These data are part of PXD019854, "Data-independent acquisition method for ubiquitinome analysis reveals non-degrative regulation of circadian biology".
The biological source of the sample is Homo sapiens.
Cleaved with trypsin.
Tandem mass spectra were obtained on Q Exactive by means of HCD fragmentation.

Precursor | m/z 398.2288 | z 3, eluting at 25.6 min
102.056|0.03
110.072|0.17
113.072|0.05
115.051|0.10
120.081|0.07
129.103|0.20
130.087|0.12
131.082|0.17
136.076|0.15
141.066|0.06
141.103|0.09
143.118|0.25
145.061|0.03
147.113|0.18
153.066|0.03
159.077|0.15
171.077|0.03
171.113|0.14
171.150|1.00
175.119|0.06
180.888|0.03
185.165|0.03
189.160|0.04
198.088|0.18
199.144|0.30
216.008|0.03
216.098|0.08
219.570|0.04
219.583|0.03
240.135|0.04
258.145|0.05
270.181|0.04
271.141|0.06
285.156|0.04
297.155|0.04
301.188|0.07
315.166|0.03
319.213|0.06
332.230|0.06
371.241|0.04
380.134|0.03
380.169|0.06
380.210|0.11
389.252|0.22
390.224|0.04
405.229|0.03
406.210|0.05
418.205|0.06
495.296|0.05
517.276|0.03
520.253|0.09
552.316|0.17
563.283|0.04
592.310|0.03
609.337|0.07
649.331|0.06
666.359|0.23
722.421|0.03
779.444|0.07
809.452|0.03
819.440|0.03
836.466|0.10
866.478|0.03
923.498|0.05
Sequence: VVASGLNYK[GG]K - secure, 99%
Mods: a diglycine remnant of ubiquitin on K9
Calculated monoisotopic mass: 1191.6612 Da
Matched intensity: 71%
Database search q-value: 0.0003
Fragment ions: {"129.103": "y1-H2O", "130.087": "y1-NH3", "131.082": "int. AS-CO", "136.076": "Y immonium", "141.066": "int. AS-H2O", "143.118": "int. VA-CO", "145.061": "int. SG", "147.113": "y1", "159.077": "int. AS", "171.113": "int. VA", "171.150": "a2", "198.088": "int. ASG-H2O", "199.144": "b2", "216.098": "int. ASG", "240.135": "int. VAS-H2O", "258.145": "int. VAS", "270.181": "b3", "285.156": "int. GLN", "315.166": "int. VASG", "371.241": "y2-H2O", "389.252": "y2", "390.224": "y5(2+)", "406.210": "int. YK[GG]", "520.253": "int. NYK[GG]", "552.316": "y3", "649.331": "y4-NH3", "666.359": "y4", "779.444": "y5", "819.440": "y6-NH3", "836.466": "y6", "923.498": "y7"}